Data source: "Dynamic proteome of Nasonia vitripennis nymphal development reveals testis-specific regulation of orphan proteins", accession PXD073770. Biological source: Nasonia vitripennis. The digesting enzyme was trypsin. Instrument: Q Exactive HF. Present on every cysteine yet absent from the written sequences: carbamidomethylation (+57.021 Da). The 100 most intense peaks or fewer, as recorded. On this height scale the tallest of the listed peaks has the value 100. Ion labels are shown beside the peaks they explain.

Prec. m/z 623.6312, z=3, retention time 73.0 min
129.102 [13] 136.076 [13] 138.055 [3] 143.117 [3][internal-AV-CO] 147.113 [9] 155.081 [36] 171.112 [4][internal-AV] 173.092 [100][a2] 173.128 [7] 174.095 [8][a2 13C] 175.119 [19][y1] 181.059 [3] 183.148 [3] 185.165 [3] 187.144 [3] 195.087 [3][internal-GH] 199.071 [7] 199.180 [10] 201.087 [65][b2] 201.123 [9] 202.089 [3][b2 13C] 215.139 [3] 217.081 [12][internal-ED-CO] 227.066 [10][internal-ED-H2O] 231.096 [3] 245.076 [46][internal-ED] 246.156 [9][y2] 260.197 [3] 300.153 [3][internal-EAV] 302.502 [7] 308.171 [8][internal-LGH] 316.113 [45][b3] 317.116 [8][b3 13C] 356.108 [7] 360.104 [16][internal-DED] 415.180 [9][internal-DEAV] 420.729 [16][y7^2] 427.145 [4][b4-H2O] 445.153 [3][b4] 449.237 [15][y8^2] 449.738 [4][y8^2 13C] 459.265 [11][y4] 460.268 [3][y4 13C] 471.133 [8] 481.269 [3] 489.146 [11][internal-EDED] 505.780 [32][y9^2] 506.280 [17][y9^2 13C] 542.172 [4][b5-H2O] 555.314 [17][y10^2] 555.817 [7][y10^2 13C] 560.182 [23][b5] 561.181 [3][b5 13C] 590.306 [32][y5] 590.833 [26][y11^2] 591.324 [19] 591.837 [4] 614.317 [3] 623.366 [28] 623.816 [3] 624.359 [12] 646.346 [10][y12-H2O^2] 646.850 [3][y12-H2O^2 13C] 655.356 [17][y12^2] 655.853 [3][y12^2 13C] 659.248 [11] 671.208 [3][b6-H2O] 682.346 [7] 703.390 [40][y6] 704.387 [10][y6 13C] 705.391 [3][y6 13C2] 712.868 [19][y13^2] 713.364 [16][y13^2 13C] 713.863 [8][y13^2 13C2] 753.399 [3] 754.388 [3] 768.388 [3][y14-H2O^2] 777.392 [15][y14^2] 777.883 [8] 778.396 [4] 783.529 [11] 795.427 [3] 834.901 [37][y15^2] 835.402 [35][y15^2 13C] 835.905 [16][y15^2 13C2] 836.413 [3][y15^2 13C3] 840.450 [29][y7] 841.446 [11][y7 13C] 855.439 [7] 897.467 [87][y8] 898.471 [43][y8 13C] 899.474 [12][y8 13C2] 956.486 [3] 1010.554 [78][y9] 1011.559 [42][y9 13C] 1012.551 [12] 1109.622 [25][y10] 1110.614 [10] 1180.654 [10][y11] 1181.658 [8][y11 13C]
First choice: AEDEDEAVLGHLMNVAR, probability 99%
Modifications: none
Intensity explained: 79%
Backbone bonds with an ion: 14 of 16
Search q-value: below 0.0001
Protein: HIT domain-containing protein (A0A7M7LRI9)
Residues: 97-113
Species: Nasonia vitripennis
Precursor neutral mass: 1867.872 Da
Residues whose order the peaks leave open: A1-E2, N14-V15